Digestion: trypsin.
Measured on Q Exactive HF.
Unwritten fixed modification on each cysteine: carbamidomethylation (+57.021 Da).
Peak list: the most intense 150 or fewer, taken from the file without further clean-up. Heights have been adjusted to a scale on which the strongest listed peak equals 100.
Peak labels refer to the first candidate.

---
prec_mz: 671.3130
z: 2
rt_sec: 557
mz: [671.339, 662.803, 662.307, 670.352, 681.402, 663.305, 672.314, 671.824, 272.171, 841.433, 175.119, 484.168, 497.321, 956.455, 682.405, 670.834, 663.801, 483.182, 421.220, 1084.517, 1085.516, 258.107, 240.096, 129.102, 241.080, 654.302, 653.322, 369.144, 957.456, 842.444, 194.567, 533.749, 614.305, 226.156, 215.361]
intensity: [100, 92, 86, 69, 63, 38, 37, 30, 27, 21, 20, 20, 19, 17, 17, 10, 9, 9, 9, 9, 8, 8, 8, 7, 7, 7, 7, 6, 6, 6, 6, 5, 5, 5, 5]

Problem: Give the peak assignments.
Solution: {"175.119": "y1 +R", "272.171": "y2 +P", "497.321": "y4 +PK", "681.402": "y6 +PS", "841.433": "y7 +C", "421.220": "y7^2", "956.455": "y8 +D", "1084.517": "y9 +Q", "258.107": "b2 +QE", "240.096": "b2-H2O", "241.080": "b2-NH3", "369.144": "b3-NH3", "483.182": "b4-H2O", "484.168": "b4-NH3", "662.307": "p-H2O^2", "662.803": "p-NH3^2", "226.156": "int(PK)", "663.305": "p-NH3^2 isotope", "682.405": "y6 isotope", "842.444": "y7 isotope", "957.456": "y8 isotope", "1085.516": "y9 isotope"}

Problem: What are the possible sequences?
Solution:
1. QEQDCPSPKPR (0.99)

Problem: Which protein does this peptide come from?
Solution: Protein madd-4 (A0A7M7IRP3), residues 725 to 735.

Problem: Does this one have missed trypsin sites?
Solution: Missed cleavages: none.

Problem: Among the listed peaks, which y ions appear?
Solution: y1, y2, y4, y6, y7, y8 and y9.

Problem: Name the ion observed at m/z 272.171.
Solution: The ion y2 gives the peak at m/z 272.171; it corresponds to the last 2 residues (PR), charge 1+.